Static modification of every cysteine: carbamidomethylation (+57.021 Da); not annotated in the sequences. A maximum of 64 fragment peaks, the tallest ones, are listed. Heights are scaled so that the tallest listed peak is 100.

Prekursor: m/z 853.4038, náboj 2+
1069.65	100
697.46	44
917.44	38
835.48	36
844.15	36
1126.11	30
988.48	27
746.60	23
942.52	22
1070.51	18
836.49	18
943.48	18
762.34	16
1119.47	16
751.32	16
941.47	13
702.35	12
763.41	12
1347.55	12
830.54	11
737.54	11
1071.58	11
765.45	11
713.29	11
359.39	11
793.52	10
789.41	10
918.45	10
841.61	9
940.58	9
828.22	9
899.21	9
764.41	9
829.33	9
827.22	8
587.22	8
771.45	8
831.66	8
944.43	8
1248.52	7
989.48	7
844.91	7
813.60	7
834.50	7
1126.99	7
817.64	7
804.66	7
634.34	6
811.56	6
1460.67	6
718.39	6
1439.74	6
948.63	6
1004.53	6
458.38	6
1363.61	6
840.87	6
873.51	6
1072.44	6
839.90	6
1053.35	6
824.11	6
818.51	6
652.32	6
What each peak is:
359.39	y3 +IAR
458.38	y4 +V
702.35	y6 +DE
830.54	y7 +Q
917.44	y8 +S
988.48	y9 +A
1363.61	y12 +DEM
746.60	y13(2+) +Q
587.22	b5
718.39	b6 +M
789.41	b7 +A
1004.53	b9 +SQ
1347.55	b12 +DEV
1460.67	b13 +I
737.54	y13-18(2+)
1119.47	b10 or y10
844.15	precursor-18(2+)
831.66	y7 isotope
918.45	y8 isotope
989.48	y9 isotope
Sequence: TLQDEMASQDEVIAR
Confidence: very high
Not ruled out: none close
Modified residues: none
Calculated mass: 1704.7989 Da
Explained intensity: 32%
Protein's organism: Magallana gigas
Precursor neutral mass: 1704.793 Da
Order not fixed by the main ion series: T1-L2, D4-E5, D10-E11, A14-R15

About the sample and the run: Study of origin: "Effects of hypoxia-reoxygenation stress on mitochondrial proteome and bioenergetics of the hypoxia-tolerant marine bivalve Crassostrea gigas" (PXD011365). Sample species: Magallana gigas. Experimental condition: material: gill mitochondria; extract: phosphoprotein-enriched mitochondrial proteins. The protease used was trypsin. The fragment scans are low resolution (about ±0.5 m/z).